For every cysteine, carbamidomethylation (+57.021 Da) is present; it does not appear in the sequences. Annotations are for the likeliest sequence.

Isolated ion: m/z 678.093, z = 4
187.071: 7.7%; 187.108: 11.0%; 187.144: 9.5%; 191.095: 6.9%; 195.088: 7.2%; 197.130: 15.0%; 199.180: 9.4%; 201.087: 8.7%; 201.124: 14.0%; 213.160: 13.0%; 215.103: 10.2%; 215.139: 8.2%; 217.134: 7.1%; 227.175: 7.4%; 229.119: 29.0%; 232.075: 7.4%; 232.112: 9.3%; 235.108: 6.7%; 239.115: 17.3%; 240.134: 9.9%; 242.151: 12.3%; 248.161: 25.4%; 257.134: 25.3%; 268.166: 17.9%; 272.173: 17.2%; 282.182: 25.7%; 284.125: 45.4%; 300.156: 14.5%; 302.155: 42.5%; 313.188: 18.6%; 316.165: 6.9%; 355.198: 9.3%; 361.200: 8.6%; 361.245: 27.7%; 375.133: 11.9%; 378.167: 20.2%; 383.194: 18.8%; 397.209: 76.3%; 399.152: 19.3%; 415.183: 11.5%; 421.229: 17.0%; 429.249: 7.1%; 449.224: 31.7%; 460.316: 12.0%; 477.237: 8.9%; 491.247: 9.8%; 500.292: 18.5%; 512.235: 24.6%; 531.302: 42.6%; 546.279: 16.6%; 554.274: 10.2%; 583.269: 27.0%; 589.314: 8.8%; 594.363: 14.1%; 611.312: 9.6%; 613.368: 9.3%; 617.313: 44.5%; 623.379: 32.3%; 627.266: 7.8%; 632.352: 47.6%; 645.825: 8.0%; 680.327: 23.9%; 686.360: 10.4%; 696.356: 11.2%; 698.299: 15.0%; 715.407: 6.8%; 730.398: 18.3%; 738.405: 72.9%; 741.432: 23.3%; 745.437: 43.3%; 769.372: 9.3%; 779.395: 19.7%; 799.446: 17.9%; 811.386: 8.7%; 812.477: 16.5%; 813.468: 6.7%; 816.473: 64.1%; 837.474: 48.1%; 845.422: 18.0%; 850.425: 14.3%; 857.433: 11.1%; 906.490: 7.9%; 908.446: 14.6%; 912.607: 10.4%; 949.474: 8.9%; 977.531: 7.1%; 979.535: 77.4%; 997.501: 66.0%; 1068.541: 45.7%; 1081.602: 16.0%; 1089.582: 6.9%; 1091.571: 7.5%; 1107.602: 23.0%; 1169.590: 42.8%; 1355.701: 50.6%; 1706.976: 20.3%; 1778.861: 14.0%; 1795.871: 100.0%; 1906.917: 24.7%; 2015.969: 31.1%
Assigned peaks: 397.209 -> int. PAID | 738.405 -> y6 | 997.501 -> y8 | 837.474 -> y7 | 1068.541 -> y9 | 284.125 -> int. DPA | 617.313 -> b6 | 1169.590 -> y10 | 302.155 -> b3 | 623.379 -> y5 | 449.224 -> b4 | 361.245 -> y3 | 282.182 -> int. PAI | 248.161 -> y2 | 512.235 -> int. PADVE | 378.167 -> int. VDY | 399.152 -> int. DPAD | 383.194 -> int. PADV | 730.398 -> b7 | 845.422 -> b8 | 421.229 -> a4 | 546.279 -> b5 | 300.156 -> int. AID | 460.316 -> y4 | 375.133 -> int. CVD | 415.183 -> int. ADVE | 477.237 -> int. VDYV | 589.314 -> a6 | 429.249 -> int. FPAI | 316.165 -> int. FPA
Top candidate: VAMFPAIDPADVEALTACVDYVITK
ID confidence: 99%
Share of listed intensity explained: 41% | Bonds covered: 15 of 24 | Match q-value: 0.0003 | Organism: Streptomyces rimosus | Observed mass: 2708.343 Da | Order not fixed by the main ion series: V1-M3, P9-L15, T24-K25

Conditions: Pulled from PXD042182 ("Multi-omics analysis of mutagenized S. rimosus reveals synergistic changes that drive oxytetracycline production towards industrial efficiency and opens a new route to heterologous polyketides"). organism=Streptomyces rimosus subsp. rimosus. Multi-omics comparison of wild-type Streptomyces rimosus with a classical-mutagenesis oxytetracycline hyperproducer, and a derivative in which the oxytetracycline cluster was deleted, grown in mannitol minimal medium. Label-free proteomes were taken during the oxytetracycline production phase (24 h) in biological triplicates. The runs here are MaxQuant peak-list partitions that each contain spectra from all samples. The sample: material: cells. The digest was prepared with trypsin. Data acquired on Q Exactive HF. Fragments with a clear isotope pattern were recalculated as singly charged ions.